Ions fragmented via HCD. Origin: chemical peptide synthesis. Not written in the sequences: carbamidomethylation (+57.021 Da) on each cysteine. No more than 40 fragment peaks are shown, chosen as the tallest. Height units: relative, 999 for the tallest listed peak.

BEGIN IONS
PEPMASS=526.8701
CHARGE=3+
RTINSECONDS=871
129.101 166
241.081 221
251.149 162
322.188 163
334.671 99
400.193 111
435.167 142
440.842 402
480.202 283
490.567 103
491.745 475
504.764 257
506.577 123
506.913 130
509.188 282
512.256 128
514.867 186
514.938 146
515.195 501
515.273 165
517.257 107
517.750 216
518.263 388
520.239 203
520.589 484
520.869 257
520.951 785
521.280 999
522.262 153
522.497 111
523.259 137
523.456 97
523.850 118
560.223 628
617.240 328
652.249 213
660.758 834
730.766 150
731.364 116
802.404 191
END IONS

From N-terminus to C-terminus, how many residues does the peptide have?
Its length is 12 residues.

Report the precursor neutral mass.
It is 1577.588 Da, since (m/z − 1.00728) × 3 gives that value.

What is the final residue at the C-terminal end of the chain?
That is arginine (R).

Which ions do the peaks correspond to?
241.081 [b2-H2O] | 334.671 [y5++] | 400.193 [y6++] | 440.842 [y10+++] | 480.202 [y7++] | 520.869 [parent-H2O+++] | 560.223 [y8++] | 617.240 [y9++] | 652.249 [y10-NH3++] | 660.758 [y10++]

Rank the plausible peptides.
1. EESNCCMYSDKR [99%]